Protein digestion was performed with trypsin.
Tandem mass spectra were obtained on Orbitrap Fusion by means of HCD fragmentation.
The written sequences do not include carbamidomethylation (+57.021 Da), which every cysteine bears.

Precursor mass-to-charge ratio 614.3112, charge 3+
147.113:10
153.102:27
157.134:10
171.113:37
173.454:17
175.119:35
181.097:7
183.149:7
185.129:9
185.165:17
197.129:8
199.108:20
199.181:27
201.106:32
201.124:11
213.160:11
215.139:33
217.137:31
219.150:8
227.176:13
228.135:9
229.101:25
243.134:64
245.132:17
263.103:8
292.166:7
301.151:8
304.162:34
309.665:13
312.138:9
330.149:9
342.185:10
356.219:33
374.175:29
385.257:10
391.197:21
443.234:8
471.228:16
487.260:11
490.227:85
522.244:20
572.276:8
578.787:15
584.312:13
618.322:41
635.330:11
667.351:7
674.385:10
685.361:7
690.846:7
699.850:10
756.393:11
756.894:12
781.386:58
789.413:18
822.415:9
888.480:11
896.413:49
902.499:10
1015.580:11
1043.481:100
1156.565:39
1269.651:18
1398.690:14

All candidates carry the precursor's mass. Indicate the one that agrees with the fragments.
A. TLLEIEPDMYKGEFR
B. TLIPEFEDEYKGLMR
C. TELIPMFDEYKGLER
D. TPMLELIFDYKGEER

Best fit: D
Series b and y, matched ions: 3 for A, 2 for B, 5 for C and 22 for D.

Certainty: 99%
Assigned peaks: 175.12 (y1); 304.16 (y2); 490.23 (y4); 618.32 (y5); 309.67 (y5(2+)); 781.39 (y6); 391.20 (y6(2+)); 896.41 (y7); 1043.48 (y8); 522.24 (y8(2+)); 1156.57 (y9); 578.79 (y9(2+)); 1269.65 (y10); 635.33 (y10(2+)); 1398.69 (y11); 699.85 (y11(2+)); 756.39 (y12(2+)); 199.11 (b2); 330.15 (b3); 443.23 (b4); 572.28 (b5); 685.36 (b6); 301.15 (y5-NH3(2+)); 690.85 (y11-H2O(2+)); 181.10 (b2-H2O); 312.14 (b3-H2O); 667.35 (b6-H2O); 171.11 (a2); 199.18 (LI-CO internal); 201.11 (PM-CO internal); 215.14 (LE-CO internal); 217.14 (ML-CO internal); 227.18 (LI internal); 229.10 (PM internal); 243.13 (LE internal); 245.13 (ML internal); 263.10 (FD internal); 292.17 (YK internal); 342.19 (PML internal); 356.22 (LEL internal); 374.18 (MLE internal); 471.23 (PMLE internal); 487.26 (MLEL internal); 584.31 (PMLEL internal); 756.89 (y12(2+) isotope)